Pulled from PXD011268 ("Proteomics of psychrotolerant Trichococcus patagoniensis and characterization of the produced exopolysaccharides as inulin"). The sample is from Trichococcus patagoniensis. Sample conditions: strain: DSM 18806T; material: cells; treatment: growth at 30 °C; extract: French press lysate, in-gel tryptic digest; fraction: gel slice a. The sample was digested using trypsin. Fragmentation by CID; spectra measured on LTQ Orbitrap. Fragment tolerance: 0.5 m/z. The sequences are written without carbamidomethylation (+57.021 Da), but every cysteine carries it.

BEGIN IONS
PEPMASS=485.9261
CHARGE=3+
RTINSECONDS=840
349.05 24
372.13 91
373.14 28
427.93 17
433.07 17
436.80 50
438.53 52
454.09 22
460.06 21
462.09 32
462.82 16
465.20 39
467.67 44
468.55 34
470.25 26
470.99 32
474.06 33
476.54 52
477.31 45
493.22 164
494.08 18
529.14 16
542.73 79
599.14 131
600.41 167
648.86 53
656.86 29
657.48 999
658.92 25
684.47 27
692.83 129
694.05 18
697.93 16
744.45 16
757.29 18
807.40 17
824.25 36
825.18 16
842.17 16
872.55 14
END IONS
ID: AANDVIQNNVNRK
Probability: 99%
Precursor mass error: -1.7 ppm
Share of listed intensity explained: 64%
Cleavages seen: 7 of 12
Taxon: Trichococcus patagoniensis
Fragment matches: [(657.48, "y11²⁺"), (600.41, "y10²⁺"), (493.22, "y8²⁺"), (692.83, "y12²⁺"), (372.13, "b4"), (542.73, "y9²⁺"), (436.80, "y7²⁺"), (373.14, "b4 iso1"), (744.45, "y6")]